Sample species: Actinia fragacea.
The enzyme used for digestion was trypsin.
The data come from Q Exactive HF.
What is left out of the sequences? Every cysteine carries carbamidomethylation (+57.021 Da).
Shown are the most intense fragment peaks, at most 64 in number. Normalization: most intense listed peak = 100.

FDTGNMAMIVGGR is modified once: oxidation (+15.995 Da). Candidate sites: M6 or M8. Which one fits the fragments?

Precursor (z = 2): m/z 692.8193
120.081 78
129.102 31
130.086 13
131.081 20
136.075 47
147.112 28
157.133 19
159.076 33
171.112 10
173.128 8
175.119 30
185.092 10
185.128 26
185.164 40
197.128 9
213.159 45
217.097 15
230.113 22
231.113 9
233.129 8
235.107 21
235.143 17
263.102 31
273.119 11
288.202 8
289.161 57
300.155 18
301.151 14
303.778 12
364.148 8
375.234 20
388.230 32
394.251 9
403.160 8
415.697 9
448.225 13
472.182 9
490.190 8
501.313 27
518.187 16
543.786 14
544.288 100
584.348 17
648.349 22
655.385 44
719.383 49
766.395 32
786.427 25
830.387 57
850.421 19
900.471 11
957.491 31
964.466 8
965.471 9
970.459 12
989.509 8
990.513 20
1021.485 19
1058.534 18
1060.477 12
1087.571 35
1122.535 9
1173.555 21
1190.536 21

With the modification at M8, the peptide reads FDTGNMAM[Oxidation]IVGGR. M8, not M6, is consistent with y6 at 648.349 and y7 at 719.383.

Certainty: almost certain, 99%
Fragment ions:
m/z 120.081: imm. F
m/z 175.119: y1
m/z 235.107: a2
m/z 263.102: b2
m/z 273.119: internal-TGN
m/z 289.161: y3
m/z 364.148: b3
m/z 388.230: y4
m/z 403.160: b4-H2O
m/z 501.313: y5
m/z 518.187: b5-NH3
m/z 584.348: y6-CH4SO
m/z 648.349: y6
m/z 655.385: y7-CH4SO
m/z 719.383: y7
m/z 786.427: y8-CH4SO
m/z 850.421: y8
m/z 900.471: y9-CH4SO
m/z 957.491: y10-CH4SO
m/z 964.466: y9
m/z 965.471: y9 13C
m/z 1021.485: y10
m/z 1058.534: y11-CH4SO
m/z 1122.535: y11